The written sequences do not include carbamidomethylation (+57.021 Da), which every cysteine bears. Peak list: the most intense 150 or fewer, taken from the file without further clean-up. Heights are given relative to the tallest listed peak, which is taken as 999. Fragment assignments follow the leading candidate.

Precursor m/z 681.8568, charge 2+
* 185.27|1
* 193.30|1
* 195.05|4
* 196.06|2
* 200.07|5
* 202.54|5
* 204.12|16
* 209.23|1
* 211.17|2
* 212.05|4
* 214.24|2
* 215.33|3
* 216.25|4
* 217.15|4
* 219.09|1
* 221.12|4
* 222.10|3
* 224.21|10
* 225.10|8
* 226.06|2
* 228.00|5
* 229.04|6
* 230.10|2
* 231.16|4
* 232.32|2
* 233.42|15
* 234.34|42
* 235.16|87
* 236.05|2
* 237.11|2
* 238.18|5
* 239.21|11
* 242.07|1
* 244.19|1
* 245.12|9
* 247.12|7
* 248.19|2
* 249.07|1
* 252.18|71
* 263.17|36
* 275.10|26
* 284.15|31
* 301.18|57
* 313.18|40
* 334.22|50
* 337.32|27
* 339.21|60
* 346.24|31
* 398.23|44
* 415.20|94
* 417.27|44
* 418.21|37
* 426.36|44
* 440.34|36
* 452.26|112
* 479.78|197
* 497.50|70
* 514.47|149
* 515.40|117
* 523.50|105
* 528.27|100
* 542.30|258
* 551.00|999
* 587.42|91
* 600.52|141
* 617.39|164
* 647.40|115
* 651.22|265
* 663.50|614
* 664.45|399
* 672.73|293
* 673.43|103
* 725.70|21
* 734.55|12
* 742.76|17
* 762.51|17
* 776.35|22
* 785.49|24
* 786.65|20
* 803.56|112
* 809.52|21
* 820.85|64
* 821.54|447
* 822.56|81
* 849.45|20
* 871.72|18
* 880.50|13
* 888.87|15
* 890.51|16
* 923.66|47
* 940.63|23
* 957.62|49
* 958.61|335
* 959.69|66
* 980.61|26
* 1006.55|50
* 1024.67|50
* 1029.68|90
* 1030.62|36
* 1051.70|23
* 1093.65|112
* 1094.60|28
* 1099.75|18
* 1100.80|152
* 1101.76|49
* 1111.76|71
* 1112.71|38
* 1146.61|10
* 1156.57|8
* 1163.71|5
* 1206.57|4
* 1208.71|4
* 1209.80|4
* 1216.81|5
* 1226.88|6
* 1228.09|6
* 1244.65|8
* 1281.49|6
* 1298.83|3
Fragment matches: 252.18 (y2), 339.21 (y3), 440.34 (y4), 587.42 (y5), 821.54 (y7), 958.61 (y8), 479.78 (y8++), 1029.68 (y9), 1100.80 (y10), 551.00 (y10++), 600.52 (y11++), 263.17 (b2), 334.22 (b3), 542.30 (b5), 776.35 (b7), 923.66 (b8), 1024.67 (b9), 1111.76 (b10), 234.34 (y2-H2O), 803.56 (y7-H2O), 940.63 (y8-H2O), 1006.55 (b9-H2O), 1093.65 (b10-H2O), 514.47 (a5), 235.16 (a2 or y2-NH3), 672.73 (precursor-H2O++), 822.56 (y7 isotope), 959.69 (y8 isotope), 1030.62 (y9 isotope), 1101.76 (y10 isotope), 1112.71 (b10 isotope)
Putative peptide: YVAAHHPFTSPK(+8)
Match probability: 98%
Also possible: none in contention
Formula: C58[13C]6H91N15[15N]2O16
Error: +1.4 ppm
Bond coverage: 9 of 11
Protein match: Aspartate--tRNA ligase (aspS, A6QHH2)
Protein positions: 447-458
Measured neutral mass: 1361.699 Da

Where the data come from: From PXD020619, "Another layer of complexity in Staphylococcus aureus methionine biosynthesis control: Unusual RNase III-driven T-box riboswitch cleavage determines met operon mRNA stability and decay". The sample under study is from Staphylococcus aureus subsp. aureus str. Newman. Experimental condition: strain: Newman; material: cells; medium: chemically defined medium without methionine; treatment: methionine addition after methionine deprivation; dose: 10 mM methionine. The digest was prepared with trypsin. Expect fragment mass errors of up to 0.5 m/z.